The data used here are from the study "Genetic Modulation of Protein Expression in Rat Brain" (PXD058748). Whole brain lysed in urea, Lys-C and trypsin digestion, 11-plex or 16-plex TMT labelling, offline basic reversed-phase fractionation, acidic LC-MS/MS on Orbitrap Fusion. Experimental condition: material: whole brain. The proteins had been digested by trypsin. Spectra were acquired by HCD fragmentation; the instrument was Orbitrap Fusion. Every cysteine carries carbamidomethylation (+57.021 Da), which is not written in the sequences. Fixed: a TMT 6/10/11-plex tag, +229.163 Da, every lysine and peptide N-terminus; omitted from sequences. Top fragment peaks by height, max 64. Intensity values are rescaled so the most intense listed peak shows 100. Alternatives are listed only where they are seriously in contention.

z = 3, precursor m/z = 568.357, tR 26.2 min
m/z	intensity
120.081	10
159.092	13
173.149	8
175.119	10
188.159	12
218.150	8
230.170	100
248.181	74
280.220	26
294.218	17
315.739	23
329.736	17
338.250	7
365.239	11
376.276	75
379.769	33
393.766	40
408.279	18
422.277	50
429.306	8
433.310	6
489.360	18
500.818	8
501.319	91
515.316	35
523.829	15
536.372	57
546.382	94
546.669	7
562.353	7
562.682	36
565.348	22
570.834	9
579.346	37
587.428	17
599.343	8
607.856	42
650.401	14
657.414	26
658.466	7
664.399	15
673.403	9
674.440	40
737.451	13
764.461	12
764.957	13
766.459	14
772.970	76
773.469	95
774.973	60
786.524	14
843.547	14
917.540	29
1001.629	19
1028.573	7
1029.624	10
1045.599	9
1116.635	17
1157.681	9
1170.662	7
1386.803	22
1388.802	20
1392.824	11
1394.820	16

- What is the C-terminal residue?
  Lysine, written K.

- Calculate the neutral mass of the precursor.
  Multiplying (m/z − 1.00728) by 3 gives a neutral mass of 1702.049 Da.

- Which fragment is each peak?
  imm W 159.092, whole tag 230.170, b1++ 294.218, b2++ 329.736, y1 376.276, b3++ 393.766, b4++ 422.277, y2 489.360, b5++ 515.316, y3 546.382, precursor-H2O+++ 562.353, precursor-NH3+++ 562.682, b6-NH3++ 570.834, b6++ 579.346, b1 587.428, b7-NH3++ 599.343, b7++ 607.856, y4-NH3 657.414, b2 658.466, b8++ 664.399, y4 674.440, b3 786.524, b4 843.547, y6 917.540, a5 1001.629, y7-NH3 1028.573, b5 1029.624, y7 1045.599, y8 1116.635, b6 1157.681

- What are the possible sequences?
  1) KAQGWQGLK | 99%

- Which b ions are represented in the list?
  b1, b2, b3, b4, b5, b6, b7 and b8.

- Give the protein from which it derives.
  Peptidyl-prolyl cis-trans isomerase D (Ppid, Q6DGG0), residues 313 to 321 (shared; other genes: 1).

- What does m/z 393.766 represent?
  m/z 393.766 = b3++; the first 3 residues (KAQ), charge 2+.

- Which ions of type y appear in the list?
  y1, y2, y3, y4, y6, y7 and y8.